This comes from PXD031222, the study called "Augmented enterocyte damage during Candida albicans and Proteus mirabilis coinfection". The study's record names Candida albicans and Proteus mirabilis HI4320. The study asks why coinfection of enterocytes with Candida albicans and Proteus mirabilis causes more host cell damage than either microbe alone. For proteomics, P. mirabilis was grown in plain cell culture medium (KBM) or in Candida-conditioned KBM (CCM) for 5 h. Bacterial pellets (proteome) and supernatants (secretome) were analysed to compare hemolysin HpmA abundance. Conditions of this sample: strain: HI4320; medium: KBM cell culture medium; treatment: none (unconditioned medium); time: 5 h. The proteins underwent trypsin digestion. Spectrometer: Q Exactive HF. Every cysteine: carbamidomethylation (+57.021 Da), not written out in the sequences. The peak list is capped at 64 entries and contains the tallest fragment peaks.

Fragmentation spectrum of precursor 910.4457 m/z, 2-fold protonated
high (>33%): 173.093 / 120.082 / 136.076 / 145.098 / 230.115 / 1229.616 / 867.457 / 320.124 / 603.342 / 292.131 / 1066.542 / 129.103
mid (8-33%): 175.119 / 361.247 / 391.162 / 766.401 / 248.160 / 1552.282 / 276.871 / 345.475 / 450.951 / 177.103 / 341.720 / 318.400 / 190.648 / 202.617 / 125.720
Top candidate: TAGFDVYQATYNQLTK
Conf.: 0.99
Other possibilities: nothing close
Modifications: none | Monoisotopic mass: 1818.8788 Da | Error: -1.1 ppm | Backbone bonds with an ion: 9 of 15 | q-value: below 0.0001 | Source protein: Bifunctional protein PutA (putA, B4EYK1) | Taxon: Proteus mirabilis | Neutral mass: 1818.877 Da
Identified fragments: 120.08 = Imm-F, 129.10 = y1-H2O+, 136.08 = Imm-Y, 145.10 = a2+, 173.09 = b2+, 230.12 = b3+, 248.16 = y2+, 292.13 = int(YQ), 320.12 = int(GFD), 361.25 = y3+, 391.16 = int(AGFD), 603.34 = y5+, 766.40 = y6+, 867.46 = y7+, 1066.54 = y9+, 1229.62 = y10+